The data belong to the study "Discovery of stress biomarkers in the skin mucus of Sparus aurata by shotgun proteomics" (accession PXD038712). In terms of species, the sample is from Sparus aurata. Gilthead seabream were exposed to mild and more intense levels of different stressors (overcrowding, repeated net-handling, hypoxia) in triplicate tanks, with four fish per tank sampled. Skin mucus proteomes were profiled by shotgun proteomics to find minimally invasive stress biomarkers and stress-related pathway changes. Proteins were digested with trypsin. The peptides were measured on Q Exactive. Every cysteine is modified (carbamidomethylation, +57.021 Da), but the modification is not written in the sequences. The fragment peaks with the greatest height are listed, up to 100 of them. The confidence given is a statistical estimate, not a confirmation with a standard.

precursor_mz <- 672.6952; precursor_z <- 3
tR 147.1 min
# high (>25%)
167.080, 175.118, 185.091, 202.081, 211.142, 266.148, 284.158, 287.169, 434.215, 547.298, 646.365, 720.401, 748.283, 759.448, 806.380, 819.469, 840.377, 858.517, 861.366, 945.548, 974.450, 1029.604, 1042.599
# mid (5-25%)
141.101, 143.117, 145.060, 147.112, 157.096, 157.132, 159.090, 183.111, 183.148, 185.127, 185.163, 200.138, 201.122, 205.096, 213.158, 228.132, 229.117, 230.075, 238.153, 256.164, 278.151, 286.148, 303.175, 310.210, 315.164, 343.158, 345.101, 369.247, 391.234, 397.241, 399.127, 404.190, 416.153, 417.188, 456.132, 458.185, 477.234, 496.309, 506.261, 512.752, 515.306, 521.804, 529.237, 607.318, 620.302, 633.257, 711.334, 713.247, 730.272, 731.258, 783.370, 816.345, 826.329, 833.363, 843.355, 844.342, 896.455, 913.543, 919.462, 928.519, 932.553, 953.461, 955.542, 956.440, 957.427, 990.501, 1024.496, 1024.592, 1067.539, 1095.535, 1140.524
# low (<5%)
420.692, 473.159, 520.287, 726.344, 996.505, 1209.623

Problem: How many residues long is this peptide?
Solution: Its length is 18 residues.

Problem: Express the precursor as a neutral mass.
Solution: From (m/z − 1.00728) × 3 we get 2015.064 Da.

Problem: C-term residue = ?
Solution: It is arginine (R).

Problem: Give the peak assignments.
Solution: 157.096 = int. PS-CO, 167.080 = int. PS-H2O, 175.118 = y1, 183.148 = int. LP-CO, 185.091 = int. PS, 185.163 = int. VL-CO, 201.122 = int. DL-CO, 202.081 = int. ND-CO, 205.096 = b2, 211.142 = int. LP, 213.158 = int. VL, 229.117 = int. DL, 230.075 = int. ND, 266.148 = int. PSV-H2O, 284.158 = int. PSV, 286.148 = y2-NH3, 303.175 = y2, 345.101 = int. NDD, 397.241 = int. LPSV, 404.190 = b4, 417.188 = y3-NH3, 434.215 = y3, 458.185 = int. NDDL, 473.159 = int. QNDD, 496.309 = int. PSVLV, 521.804 = y9^2, 547.298 = y4, 633.257 = b6, 646.365 = y5, 730.272 = b7-H2O, 731.258 = b7-NH3, 748.283 = b7, 759.448 = y6, 843.355 = b8-H2O, 844.342 = b8-NH3, 858.517 = y7, 861.366 = b8, 928.519 = y8-NH3, 945.548 = y8, 956.440 = b9-H2O, 957.427 = b9-NH3, 974.450 = b9, 1024.592 = y9-H2O, 1042.599 = y9, 1140.524 = b11-H2O

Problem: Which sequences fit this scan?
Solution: FGAQNDDLLPSVLVLMQR (90%)

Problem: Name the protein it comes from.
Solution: Coatomer subunit gamma (COPG2, A0A671Z1E9), residues 498 to 515.

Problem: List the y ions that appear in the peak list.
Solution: y1, y2, y3, y4, y5, y6, y7, y8 and y9.

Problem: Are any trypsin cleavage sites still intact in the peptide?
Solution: Count: 0.

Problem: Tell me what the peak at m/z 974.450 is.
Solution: m/z 974.450: b9, the first 9 residues (FGAQNDDLL), charge 1+.